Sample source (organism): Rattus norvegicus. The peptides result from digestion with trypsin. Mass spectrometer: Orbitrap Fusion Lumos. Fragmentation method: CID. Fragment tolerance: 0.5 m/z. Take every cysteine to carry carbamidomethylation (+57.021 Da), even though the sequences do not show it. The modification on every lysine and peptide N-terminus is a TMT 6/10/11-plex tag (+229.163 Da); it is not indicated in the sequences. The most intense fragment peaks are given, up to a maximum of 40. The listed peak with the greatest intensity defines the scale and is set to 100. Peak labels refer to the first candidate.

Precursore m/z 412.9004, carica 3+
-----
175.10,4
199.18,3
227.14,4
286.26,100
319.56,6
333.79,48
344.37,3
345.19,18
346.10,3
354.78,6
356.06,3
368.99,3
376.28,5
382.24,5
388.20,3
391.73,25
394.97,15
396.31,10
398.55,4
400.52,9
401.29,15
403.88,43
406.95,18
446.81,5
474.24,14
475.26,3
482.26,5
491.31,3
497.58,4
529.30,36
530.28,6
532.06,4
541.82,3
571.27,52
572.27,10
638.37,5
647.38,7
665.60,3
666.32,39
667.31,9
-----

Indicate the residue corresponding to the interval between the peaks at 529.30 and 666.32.
The residue matching the gap of 137.02 is histidine (H), residue mass 137.06.

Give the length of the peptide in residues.
A total of 9 residues.

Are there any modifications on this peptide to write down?
No, none.

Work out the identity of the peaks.
175.10 (y1+ +R), 345.19 (y3+ +AV), 474.24 (y4+ +E), 571.27 (y5+ +P), 286.26 (y5++), 354.78 (y6++ +H), 529.30 (b3+ +AVE), 666.32 (b4+ +H), 333.79 (b4++), 446.81 (b6++ +PE), 482.26 (b7++ +A), 406.95 (precursor-H2O+++), 475.26 (y4+ isotope), 530.28 (b3+ isotope), 572.27 (y5+ isotope), 667.31 (b4+ isotope)

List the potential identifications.
AVEHPEAVR - 99%

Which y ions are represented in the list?
y1, y3, y4, y5 and y6.

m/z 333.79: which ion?
The ion b4++ accounts for m/z 333.79: the first 4 residues (AVEH), charge 2+.